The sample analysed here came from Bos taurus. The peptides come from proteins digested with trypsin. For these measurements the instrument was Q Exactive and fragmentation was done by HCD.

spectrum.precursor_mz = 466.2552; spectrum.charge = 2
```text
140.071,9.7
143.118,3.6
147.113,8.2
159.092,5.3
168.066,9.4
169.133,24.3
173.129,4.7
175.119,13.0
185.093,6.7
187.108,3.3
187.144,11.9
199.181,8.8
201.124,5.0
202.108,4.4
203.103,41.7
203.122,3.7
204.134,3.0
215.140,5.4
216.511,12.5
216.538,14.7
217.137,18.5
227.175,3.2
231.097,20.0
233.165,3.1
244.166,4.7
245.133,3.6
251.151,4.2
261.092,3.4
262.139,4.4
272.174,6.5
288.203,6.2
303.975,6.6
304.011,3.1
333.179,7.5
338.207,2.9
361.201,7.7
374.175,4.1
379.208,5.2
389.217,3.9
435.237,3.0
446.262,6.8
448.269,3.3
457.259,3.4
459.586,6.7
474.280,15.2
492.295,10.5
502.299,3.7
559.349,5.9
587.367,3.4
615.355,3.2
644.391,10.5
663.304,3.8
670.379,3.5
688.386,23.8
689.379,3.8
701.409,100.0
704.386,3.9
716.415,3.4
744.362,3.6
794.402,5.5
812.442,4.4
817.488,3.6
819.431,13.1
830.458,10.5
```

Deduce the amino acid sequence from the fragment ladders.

Precursor: m/z 466.2552; charge: 2+; neutral mass: 930.496 Da.

y-ion series, C-terminus onward, starting at 19.018 (water plus a proton):
y1 175.119: +156.101 = R
y2 288.203: +113.084 = L/I
y3 474.280: +186.077 = W
y4 587.367: +113.087 = L/I
y5 644.391: +57.024 = G
y6 701.409: +57.018 = G
y7 830.458: +129.049 = E
From: last y ion; to: whole peptide (MH+); difference: 101.05 = T

We match the spectrum to TEGGLWLR, calculated mass 930.492 Da. The ladders do not distinguish L from I.

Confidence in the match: 99%
Fragment ions:
  175.119 y1+
  288.203 y2+
  474.280 y3+
  587.367 y4+
  644.391 y5+
  701.409 y6+
  830.458 y7+
  231.097 b2+
  457.259 y3-NH3+
  812.442 y7-H2O+
  203.103 a2+
  159.092 immonium W
Probable second peptide in the scan: LMEILADK (2+, m/z 466.76): y1+ 147.113, b2+ 245.133, y2+ 262.139, y3+ 333.179, b3+ 374.175, y4+ 446.262, y5+ 559.349, y6+ 688.386, y7+ 819.431